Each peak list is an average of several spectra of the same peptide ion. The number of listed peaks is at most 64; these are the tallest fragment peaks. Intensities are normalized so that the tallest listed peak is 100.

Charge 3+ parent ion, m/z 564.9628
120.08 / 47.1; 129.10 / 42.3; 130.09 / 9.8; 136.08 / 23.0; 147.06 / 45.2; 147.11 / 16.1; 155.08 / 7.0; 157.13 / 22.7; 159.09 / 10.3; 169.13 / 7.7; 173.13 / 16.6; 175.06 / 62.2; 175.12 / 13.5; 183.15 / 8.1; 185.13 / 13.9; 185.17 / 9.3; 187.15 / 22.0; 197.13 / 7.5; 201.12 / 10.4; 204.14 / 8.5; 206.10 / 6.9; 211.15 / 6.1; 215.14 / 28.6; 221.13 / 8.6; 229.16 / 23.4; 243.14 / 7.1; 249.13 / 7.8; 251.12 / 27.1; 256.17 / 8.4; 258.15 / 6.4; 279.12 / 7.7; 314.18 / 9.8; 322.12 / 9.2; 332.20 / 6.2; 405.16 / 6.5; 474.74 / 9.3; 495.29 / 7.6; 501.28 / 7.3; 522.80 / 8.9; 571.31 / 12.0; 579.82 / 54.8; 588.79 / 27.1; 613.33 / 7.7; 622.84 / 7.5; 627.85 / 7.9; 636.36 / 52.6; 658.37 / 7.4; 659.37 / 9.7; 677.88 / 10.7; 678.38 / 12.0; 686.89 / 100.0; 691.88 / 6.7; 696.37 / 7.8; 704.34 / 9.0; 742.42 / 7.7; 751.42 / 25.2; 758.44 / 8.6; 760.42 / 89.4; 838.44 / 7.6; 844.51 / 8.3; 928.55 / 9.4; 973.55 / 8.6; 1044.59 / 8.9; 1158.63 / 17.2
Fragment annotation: 147.11 [y1]; 204.14 [y2]; 332.20 [y3]; 844.51 [y7]; 973.55 [y8]; 1044.59 [y9]; 522.80 [y9++]; 1158.63 [y10]; 579.82 [y10++]; 636.36 [y11++]; 686.89 [y12++]; 760.42 [y13++]; 129.10 [y1-H2O]; 130.09 [y1-NH3]; 627.85 [y11-NH3++]; 677.88 [y12-H2O++]; 678.38 [y12-NH3++]; 751.42 [y13-H2O++]; 187.15 [internal TI-CO]; 197.13 [internal TI-H2O]; 215.14 [internal TI]; 221.13 [internal FT-CO]; 249.13 [internal FT]; 258.15 [internal KE]; 120.08 [Imm-F]
Hits:
  [+42.0106]-MFTINAEVRKEQGK, 0.99
Monoisotopic mass: 1691.8665 Da; Share of listed intensity explained: 54%; Cleavages seen: 10 of 13; Protein match: Large ribosomal subunit protein bL25 (rplY, P68919); Position in protein: 1-14; Residues the ladder does not order: V8-E11

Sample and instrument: In terms of species, the sample is from Escherichia coli. Fragmentation was carried out by HCD.